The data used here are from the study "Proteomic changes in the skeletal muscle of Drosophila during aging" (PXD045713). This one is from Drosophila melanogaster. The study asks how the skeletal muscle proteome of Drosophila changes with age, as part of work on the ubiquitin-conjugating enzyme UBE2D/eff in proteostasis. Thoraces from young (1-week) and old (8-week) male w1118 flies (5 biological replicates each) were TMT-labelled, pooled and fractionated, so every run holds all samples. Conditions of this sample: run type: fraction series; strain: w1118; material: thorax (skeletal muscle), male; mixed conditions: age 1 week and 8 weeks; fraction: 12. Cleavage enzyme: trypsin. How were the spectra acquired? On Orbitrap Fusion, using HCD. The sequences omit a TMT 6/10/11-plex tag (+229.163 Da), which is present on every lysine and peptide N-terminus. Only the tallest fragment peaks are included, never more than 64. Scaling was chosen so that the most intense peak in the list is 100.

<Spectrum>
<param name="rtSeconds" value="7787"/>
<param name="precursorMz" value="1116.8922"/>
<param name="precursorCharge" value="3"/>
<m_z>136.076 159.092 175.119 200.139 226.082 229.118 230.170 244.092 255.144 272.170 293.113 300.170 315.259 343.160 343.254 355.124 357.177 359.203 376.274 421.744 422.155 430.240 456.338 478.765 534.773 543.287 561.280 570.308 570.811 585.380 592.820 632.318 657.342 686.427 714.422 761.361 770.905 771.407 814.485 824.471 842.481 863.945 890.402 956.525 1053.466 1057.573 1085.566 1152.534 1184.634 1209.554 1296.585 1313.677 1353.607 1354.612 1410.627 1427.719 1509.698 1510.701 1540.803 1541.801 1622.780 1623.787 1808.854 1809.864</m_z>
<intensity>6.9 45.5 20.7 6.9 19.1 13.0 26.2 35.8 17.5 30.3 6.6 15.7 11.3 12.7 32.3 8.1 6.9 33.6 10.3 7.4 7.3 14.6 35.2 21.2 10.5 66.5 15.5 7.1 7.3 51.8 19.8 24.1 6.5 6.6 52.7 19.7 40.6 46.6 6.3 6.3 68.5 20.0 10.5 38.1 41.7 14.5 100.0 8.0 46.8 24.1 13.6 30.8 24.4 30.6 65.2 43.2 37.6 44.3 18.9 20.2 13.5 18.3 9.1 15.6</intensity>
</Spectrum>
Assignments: b7 = 1085.566 | b5 = 842.481 | y14 = 1410.627 | b4 = 714.422 | b3 = 585.380 | b8 = 1184.634 | imm(W) = 159.092 | y15 iso1 = 1510.701 | b10 = 1427.719 | y9 = 1053.466 | b6 = 956.525 | y15 = 1509.698 | int(NE) = 244.092 | b2 = 456.338 | y3 = 359.203 | b1 = 343.254 | b9 = 1313.677 | y13 iso1 = 1354.612 | y2 = 272.170 | tag ion = 230.170 | y13 = 1353.607 | y11 = 1209.554 | y6 = 632.318 | y1 = 175.119 | b11 iso1 = 1541.801 | y7 = 761.361 | int(NE-H2O) = 226.082 | b11 = 1540.803 | y16 iso1 = 1623.787 | y2-NH3 = 255.144 | int(IW) = 300.170 | y17 iso1 = 1809.864 | y5 = 561.280 | y4 = 430.240 | a7 = 1057.573 | y12 = 1296.585 | y16 = 1622.780 | int(EV) = 229.118 | int(NEV) = 343.160 | a1 = 315.259 | y8 = 890.402 | y17 = 1808.854 | y10 = 1152.534 | int(YEE) = 422.155 | imm(Y) = 136.076 | int(ENI) = 357.177 | a4 = 686.427 | int(YE) = 293.113 | a5 = 814.485 | b5-H2O = 824.471
Proposed peptides:
1. ILEEQNEVENIWIVGGSGVYEEAMASPR - 99%
Molecular formula: C144[13C]4H231N36[15N]O49S | Calculated monoisotopic mass: 3347.6547 Da | Intensity explained: 82% | Backbone bonds with an ion: 27 of 27 | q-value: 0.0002 | Protein: Dihydrofolate reductase (Dhfr, P17719) | Protein positions: 99-126 | Neutral mass: 3347.655 Da | Order not fixed by the main ion series: none